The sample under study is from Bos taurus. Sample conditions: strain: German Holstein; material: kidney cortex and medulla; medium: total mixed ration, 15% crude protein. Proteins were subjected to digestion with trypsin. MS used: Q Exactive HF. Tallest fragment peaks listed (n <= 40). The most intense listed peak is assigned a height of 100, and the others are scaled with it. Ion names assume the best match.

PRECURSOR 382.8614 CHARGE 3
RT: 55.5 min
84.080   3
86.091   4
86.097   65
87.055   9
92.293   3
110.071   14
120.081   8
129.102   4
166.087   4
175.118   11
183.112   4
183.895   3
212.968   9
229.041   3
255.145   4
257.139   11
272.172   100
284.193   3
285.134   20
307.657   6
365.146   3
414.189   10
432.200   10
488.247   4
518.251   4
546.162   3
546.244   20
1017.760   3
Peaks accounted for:
y1 175.118
y2 272.172
y4 488.247
b2 285.134
b3 432.200
b4 546.244
y2-17 255.145
b3-18 414.189
a2 257.139
a4 518.251
L/I immonium 86.097
N immonium 87.055
H immonium 110.071
F immonium 120.081
Interpretation: HFFNITDPR
Conf.: 99%
Calculated monoisotopic mass: 1145.5618 Da
Precursor error: +0.5 ppm
Share of listed intensity explained: 84%
Bond coverage: 6 of 8
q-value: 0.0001
Protein match: Sideroflexin-2 (SFXN2, Q5EA43)
Location: 26-34
Species: Bos taurus